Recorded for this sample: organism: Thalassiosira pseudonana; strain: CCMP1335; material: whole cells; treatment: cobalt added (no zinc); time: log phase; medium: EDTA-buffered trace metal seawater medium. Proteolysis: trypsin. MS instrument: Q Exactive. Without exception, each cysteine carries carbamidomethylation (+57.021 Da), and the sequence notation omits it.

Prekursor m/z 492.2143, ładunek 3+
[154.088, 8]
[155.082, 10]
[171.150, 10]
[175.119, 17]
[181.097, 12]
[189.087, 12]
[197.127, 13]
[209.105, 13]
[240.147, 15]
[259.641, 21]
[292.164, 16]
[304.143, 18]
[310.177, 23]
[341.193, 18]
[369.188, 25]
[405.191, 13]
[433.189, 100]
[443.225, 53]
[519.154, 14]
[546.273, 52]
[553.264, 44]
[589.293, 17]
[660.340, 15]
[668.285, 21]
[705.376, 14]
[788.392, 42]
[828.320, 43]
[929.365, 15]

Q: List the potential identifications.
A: RM[+15.9949]EITCDNEYK
Chance of being right: 0.99

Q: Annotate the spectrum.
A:
240.15 b2-CH4SO
292.16 y2-H2O
304.14 b2
310.18 y2
369.19 b3-CH4SO
405.19 a3
433.19 b3
519.15 internal CDNE
546.27 b4
553.26 y4
668.29 y5
828.32 y6
929.37 y7

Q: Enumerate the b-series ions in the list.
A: b2, b3 and b4.

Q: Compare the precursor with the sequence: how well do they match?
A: Using the theoretical m/z of 492.2149, one obtains an error of -1.2 ppm.

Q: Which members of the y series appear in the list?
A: y2, y4, y5, y6 and y7.